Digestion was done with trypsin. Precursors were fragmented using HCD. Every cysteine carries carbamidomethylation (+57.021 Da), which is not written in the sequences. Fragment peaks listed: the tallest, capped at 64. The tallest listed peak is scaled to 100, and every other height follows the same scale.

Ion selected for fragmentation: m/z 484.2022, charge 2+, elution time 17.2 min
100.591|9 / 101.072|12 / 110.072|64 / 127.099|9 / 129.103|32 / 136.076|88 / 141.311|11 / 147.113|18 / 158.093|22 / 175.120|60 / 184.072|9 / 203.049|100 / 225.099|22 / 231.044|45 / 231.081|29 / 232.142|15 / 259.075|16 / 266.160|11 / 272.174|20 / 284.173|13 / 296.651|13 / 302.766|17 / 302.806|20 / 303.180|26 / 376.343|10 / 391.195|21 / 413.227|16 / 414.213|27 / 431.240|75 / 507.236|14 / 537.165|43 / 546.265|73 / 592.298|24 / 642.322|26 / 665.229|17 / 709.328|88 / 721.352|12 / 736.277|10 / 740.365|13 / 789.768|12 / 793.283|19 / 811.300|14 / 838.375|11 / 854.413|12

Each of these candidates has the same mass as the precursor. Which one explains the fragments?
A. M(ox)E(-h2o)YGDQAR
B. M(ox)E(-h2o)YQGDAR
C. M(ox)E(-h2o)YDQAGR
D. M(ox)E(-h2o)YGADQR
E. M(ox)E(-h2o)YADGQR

Candidate C.

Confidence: highly likely, 90%
Identified fragments:
- 136.076: immonium Y
- 709.328: y6
- 431.240: y4
- 546.265: y5
- 175.120: y1
- 537.165: b4
- 231.081: a2
- 414.213: y4-17
- 303.180: y3
- 158.093: y1-17
- 793.283: b7
- 665.229: b5
- 413.227: y4-18
- 259.075: b2
- 232.142: y2
- 101.072: immonium Q